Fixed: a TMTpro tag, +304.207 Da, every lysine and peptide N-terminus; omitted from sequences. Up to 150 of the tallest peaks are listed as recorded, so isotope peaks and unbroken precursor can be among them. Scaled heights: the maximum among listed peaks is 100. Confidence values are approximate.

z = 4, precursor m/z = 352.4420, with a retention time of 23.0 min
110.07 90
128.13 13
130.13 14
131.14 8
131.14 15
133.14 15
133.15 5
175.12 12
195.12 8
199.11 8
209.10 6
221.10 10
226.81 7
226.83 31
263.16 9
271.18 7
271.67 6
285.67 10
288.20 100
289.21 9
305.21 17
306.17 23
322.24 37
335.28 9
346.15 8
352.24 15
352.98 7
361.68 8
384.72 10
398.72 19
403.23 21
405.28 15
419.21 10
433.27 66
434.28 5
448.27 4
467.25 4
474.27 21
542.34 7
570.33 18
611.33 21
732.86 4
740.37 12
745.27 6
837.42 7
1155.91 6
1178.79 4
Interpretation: QHPEHADLR 99%
PTMs: only the fixed ones | Formula: C54[13C]7H96N18[15N]2O18 | Intensity explained: 75% | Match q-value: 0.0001 | Observed mass: 1405.739 Da | Residues whose order the peaks leave open: none
Peak labels:
y1	175.12
y2	288.20
y3	403.23
y4	474.27
y5	611.33
y5^2	306.17
y6	740.37
y7	837.42
y7^2	419.21
b1	433.27
b2	570.33
b2^2	285.67
b4^2	398.72
b5^2	467.25
y2-17	271.18
y6-18^2	361.68
a1	405.28
a2	542.34
internal-HA	209.10
imm H	110.07
cleaved tag	305.21
tag reporter	128.13
tag reporter	130.13
tag reporter	131.14
tag reporter	131.14
tag reporter	133.14
tag reporter	133.15
y2+i	289.21
b1+i	434.28

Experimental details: The protease here was trypsin. Which instrument? Orbitrap Fusion Lumos.